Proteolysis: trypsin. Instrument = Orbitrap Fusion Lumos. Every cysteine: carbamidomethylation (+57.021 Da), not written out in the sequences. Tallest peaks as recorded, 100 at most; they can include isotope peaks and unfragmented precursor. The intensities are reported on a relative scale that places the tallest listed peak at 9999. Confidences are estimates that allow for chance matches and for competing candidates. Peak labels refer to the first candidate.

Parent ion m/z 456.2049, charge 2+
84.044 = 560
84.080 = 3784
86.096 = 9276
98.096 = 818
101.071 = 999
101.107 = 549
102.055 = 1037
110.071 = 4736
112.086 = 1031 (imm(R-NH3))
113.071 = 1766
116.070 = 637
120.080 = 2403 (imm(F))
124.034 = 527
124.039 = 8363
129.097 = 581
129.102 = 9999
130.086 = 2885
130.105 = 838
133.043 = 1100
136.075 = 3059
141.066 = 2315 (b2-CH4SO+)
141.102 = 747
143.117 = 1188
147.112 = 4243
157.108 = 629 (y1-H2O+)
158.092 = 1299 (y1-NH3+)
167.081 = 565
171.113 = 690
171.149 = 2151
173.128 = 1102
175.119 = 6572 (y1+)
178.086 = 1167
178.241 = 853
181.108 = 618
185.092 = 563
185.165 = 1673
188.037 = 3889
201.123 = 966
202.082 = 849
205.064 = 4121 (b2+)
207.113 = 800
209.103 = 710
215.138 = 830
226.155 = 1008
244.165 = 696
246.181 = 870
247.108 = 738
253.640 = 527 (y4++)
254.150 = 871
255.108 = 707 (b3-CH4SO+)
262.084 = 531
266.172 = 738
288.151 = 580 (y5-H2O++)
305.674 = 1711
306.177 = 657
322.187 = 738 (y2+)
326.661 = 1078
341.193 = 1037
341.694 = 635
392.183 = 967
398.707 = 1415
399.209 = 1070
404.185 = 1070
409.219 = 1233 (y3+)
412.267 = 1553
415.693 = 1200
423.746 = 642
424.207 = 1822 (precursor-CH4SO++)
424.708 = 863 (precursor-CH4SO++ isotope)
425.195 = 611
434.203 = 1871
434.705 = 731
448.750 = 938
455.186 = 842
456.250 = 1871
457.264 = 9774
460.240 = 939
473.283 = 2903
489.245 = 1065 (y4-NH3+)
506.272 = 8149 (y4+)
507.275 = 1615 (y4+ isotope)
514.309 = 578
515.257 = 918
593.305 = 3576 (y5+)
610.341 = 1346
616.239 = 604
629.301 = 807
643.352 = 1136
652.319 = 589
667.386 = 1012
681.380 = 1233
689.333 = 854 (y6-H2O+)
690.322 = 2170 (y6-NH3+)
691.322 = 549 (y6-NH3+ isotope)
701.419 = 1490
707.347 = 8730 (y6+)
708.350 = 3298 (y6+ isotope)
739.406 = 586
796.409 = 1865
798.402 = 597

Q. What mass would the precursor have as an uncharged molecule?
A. 910.395 Da = 2 × (m/z − 1.00728).

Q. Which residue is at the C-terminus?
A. The residue is arginine (R).

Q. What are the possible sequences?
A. GM[Oxidation]NSPSFR
Posterior probability: 0.99
Looks chimeric with: IDAHNALR/2 at m/z 455.25, with y4+ 473.283, y5+ 610.341, y6+ 681.380, y7+ 796.409